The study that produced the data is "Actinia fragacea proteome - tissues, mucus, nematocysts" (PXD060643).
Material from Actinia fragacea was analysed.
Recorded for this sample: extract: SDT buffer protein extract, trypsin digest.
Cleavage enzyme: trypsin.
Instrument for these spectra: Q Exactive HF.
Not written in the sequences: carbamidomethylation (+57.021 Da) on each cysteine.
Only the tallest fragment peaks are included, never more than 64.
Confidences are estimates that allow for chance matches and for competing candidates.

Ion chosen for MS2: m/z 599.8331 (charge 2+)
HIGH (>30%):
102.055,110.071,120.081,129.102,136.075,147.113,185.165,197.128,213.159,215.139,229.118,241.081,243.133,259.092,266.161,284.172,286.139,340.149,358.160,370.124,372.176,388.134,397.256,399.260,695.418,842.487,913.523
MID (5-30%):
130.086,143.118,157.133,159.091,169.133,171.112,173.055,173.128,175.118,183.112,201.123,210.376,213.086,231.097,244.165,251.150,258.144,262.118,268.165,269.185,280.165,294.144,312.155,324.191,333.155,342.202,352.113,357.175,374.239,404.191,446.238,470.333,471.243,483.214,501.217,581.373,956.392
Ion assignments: 147.113 (y1 +K), 284.172 (y2 +H), 397.256 (y3 +I), 581.373 (y5 +AI), 695.418 (y6 +N), 842.487 (y7 +F), 913.523 (y8 +A), 173.055 (b2 +DG), 286.139 (b3 +L), 357.175 (b4 +A), 129.102 (y1-H2O), 130.086 (y1-NH3), 266.161 (y2-H2O), 258.144 (a3), 333.155 (internal AFN), 404.191 (internal AFNA), 446.238 (internal LAFN), 110.071 (immonium H), 120.081 (immonium F)
Proposed peptides:
1) DGLAFNAIIHK (0.99)
Mods: none; Calculated monoisotopic mass: 1197.6506 Da; Error: +0.9 ppm; Intensity explained: 34%; Bonds covered: 8 of 10; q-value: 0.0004; Residues the ladder does not order: D1-G2, A7-I8